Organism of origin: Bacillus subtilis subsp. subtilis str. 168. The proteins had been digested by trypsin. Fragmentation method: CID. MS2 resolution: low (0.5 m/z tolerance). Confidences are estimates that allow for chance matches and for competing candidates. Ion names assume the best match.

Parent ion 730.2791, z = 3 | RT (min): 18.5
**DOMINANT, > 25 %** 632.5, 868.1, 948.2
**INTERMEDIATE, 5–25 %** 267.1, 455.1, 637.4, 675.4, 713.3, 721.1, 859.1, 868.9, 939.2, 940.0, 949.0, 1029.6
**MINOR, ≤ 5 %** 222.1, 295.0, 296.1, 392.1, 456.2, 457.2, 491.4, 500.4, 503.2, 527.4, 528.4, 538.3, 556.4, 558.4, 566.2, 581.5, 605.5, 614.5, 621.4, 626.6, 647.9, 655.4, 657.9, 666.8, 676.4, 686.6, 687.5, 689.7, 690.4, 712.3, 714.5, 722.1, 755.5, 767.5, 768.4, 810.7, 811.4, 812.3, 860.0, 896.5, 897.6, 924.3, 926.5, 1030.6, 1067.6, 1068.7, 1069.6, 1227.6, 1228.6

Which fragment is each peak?
267.1 a2, 295.0 b2, 455.1 b3, 456.2 b3 isotope, 632.5 b10++ or y16+++, 675.4 y12++, 755.5 y13++, 811.4 y7, 812.3 y7 isotope, 868.1 y15++, 948.2 y16++, 1029.6 y17++

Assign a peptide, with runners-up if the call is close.
  MYC(cam)PQC(cam)GHQTDGGNFC(cam)EK - 99%

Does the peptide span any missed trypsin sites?
None present.

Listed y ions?
y7, y12, y13, y15, y16 and y17.

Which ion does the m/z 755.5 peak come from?
The peak at m/z 755.5 is y13++: the last 13 residues (CGHQTDGGNFCEK), charge 2+.